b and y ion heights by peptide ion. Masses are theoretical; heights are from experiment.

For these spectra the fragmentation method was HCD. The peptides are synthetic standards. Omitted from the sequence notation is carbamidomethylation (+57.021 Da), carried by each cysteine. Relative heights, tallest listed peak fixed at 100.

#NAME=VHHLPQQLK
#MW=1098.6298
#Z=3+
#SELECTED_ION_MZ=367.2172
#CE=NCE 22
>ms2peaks
147.113 19 [y1]; 237.135 15 [b2]; 244.142 7 [b4 2+]; 260.197 7 [y2]; 292.669 4 [b5 2+]; 307.187 89 [y5 2+]; 356.698 15 [b6 2+]; 363.729 7 [y6 2+]
374.194 78 [b3]; 388.255 11 [y3]; 420.727 26 [b7 2+]; 432.259 19 [y7 2+]; 477.269 11 [b8 2+]; 487.278 26 [b4]; 500.788 100 [y8 2+]; 516.314 11 [y4]
613.367 59 [y5]; 712.389 7 [b6]; 726.451 11 [y6]

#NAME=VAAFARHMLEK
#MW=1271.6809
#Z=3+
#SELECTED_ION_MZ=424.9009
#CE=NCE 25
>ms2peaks
147.113 7 [y1]; 171.113 15 [b2]; 242.150 2 [b3]; 276.155 4 [y2]; 389.239 2 [y3]; 442.742 4 [y7 2+]; 516.276 14 [y8 2+]; 520.280 1 [y4]
551.795 90 [y9 2+]; 587.313 100 [y10 2+]; 657.339 1 [y5]; 884.456 1 [b8]

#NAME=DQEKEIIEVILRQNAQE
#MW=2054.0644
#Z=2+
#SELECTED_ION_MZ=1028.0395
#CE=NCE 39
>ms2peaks
148.060 8 [y1]; 244.093 100 [b2]; 276.119 4 [y2]; 373.135 50 [b3]; 501.230 13 [b4]; 630.273 69 [b5]; 743.357 22 [b6]; 745.359 25 [y6]
856.441 6 [b7]; 858.443 30 [y7]; 971.527 39 [y8]; 1070.595 52 [y9]; 1199.638 71 [y10]; 1312.722 57 [y11]; 1425.806 22 [y12]; 1554.849 8 [y13]

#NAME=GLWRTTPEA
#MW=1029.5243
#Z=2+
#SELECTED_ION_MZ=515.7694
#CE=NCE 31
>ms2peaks
171.113 11 [b2]; 219.098 5 [y2]; 307.674 1 [b5 2+]; 316.150 59 [y3]; 358.198 7 [b6 2+]; 406.724 17 [b7 2+]; 417.198 2 [y4]; 471.246 4 [b8 2+]
513.293 12 [b4]; 614.341 10 [b5]; 674.347 10 [y6]; 715.389 100 [b6]; 860.426 49 [y7]; 941.484 28 [b8]

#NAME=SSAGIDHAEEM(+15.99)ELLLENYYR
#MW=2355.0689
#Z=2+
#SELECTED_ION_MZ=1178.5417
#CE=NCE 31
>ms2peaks
175.071 4 [b2]; 175.119 46 [y1]; 246.108 8 [b3]; 303.130 58 [b4]; 338.182 23 [y2]; 416.214 12 [b5]; 501.246 23 [y3]; 531.241 19 [b6]
615.289 96 [y4]; 637.254 4 [b12 2+]; 668.300 92 [b7]; 693.796 8 [b13 2+]; 739.337 96 [b8]; 744.331 85 [y5]; 750.338 4 [b14 2+]; 857.415 100 [y6]
868.380 65 [b9]; 913.425 65 [y14 2+]; 970.499 77 [y7]; 970.938 19 [y15 2+]; 997.422 50 [b10]; 1027.480 8 [y16 2+]; 1055.991 23 [y17 2+]; 1083.583 46 [y8]
1091.510 19 [y18 2+]; 1135.026 4 [y19 2+]; 1144.458 12 [b11]; 1212.626 38 [y9]; 1273.500 12 [b12]; 1359.661 19 [y10]; 1386.584 15 [b13]; 1488.704 23 [y11]
1499.668 19 [b14]; 1612.752 12 [b15]; 1617.746 38 [y12]; 1688.784 31 [y13]; 1741.795 8 [b16]; 1825.843 12 [y14]; 1940.870 12 [y15]

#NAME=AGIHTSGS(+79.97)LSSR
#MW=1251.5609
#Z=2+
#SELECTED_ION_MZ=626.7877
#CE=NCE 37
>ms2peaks
129.066 7 [b2]; 175.119 74 [y1]; 262.151 22 [y2]; 349.183 36 [y3]; 379.209 100 [b4]; 462.267 63 [y4]; 480.257 32 [b5]; 506.216 20 [y9 2+]
773.319 11 [y7]; 874.367 26 [y8]

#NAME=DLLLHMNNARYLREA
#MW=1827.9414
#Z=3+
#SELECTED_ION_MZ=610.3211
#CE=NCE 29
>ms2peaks
229.118 35 [b2]; 342.202 27 [b3]; 455.286 2 [b4]; 496.767 1 [y8 2+]; 553.789 8 [y9 2+]; 592.345 5 [b5]; 619.309 36 [y10 2+]; 651.346 2 [y5]
671.340 1 [b11 2+]; 687.838 100 [y11 2+]; 723.386 1 [b6]; 744.380 70 [y12 2+]; 800.922 45 [y13 2+]

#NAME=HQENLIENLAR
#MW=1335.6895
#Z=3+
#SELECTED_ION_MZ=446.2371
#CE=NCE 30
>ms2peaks
175.119 15 [y1]; 246.156 10 [y2]; 255.109 5 [b4 2+]; 266.125 15 [b2]; 311.651 2 [b5 2+]; 358.208 1 [y6 2+]; 359.240 7 [y3]; 395.167 5 [b3]
473.283 30 [y4]; 509.210 58 [b4]; 602.326 100 [y5]; 622.294 72 [b5]; 715.410 14 [y6]; 735.378 6 [b6]; 864.421 1 [b7]

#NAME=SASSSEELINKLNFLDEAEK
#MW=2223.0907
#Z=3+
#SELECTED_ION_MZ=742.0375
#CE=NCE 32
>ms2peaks
147.113 23 [y1]; 159.076 100 [b2]; 246.108 18 [b3]; 276.155 23 [y2]; 347.193 24 [y3]; 476.235 32 [y4]; 591.262 29 [y5]; 603.822 15 [y10 2+]
660.843 22 [y11 2+]; 704.346 30 [y6]; 717.385 21 [y12 2+]; 773.927 31 [y13 2+]; 838.449 22 [y14 2+]; 851.415 28 [y7]; 902.970 15 [y15 2+]; 946.486 28 [y16 2+]
965.457 54 [y8]; 990.002 23 [y17 2+]; 1033.518 43 [y18 2+]; 1078.542 38 [y9]; 1206.636 12 [y10]; 1320.679 25 [y11]; 1433.763 4 [y12]

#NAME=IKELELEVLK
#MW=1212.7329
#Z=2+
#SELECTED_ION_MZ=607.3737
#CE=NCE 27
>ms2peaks
147.113 21 [y1]; 242.186 34 [b2]; 260.197 15 [y2]; 359.265 8 [y3]; 371.229 17 [b3]; 477.779 1 [b8 2+]; 484.313 4 [b4]; 486.784 2 [y8 2+]
488.308 7 [y4]; 550.832 69 [y9 2+]; 601.392 12 [y5]; 613.356 5 [b5]; 726.440 3 [b6]; 730.435 13 [y6]; 843.519 29 [y7]; 855.482 8 [b7]
954.551 20 [b8]; 972.561 100 [y8]; 1067.635 10 [b9]; 1100.656 5 [y9]

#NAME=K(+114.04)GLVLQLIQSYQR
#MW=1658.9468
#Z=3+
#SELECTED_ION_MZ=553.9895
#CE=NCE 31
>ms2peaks
175.119 6 [y1]; 303.178 4 [y2]; 313.205 4 [b5 2+]; 341.169 3 [y5 2+]; 377.235 16 [b6 2+]; 397.711 4 [y6 2+]; 413.251 5 [b3]; 433.777 6 [b7 2+]
466.241 8 [y3]; 512.319 22 [b4]; 553.273 41 [y4]; 625.403 24 [b5]; 681.331 100 [y5]; 753.462 47 [b6]; 794.416 33 [y6]; 866.546 44 [b7]
907.500 18 [y7]; 979.630 5 [b8]; 1035.558 1 [y8]

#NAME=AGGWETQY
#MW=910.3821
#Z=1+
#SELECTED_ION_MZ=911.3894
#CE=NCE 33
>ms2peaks
129.066 8 [b2]; 182.081 13 [y1]; 186.087 29 [b3]; 310.140 17 [y2]; 372.167 94 [b4]; 411.187 40 [y3]; 501.209 100 [b5]; 602.257 48 [b6]
730.315 30 [b7]